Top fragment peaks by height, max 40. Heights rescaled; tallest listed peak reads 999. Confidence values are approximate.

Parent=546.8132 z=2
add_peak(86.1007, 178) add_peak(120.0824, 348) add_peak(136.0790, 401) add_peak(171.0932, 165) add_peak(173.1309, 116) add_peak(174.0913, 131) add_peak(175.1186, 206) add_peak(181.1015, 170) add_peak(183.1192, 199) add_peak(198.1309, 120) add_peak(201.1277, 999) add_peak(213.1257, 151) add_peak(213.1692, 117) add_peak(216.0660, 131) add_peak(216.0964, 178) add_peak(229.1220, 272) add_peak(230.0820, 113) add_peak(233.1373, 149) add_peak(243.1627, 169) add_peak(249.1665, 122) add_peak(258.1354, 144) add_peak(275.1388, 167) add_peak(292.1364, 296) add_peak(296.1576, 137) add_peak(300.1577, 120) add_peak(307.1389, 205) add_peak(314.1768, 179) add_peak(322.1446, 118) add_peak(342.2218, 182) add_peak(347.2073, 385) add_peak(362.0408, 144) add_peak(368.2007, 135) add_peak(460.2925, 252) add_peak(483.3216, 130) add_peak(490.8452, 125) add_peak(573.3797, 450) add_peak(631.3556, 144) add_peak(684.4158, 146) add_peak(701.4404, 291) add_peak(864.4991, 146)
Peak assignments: y1 (175.1186), y3 (347.2073), y4 (460.2925), y5 (573.3797), y6 (701.4404), y7 (864.4991), b2 (229.1220), y6-NH3 (684.4158), y6-H2O^2 (342.2218), a2 (201.1277), imm(Y) (136.0790)
Plausible peptides:
#1 DLYQLLTAR (high)
Mods: none
Intensity explained: 45%
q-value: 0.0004
Observed mass: 1091.612 Da

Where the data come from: The sample: organism: Leptospira biflexa; strain: serovar Patoc strain Patoc 1 (Paris); fraction: gel section 9. Enzymatic digestion was performed using trypsin. Source instrument: Q Exactive.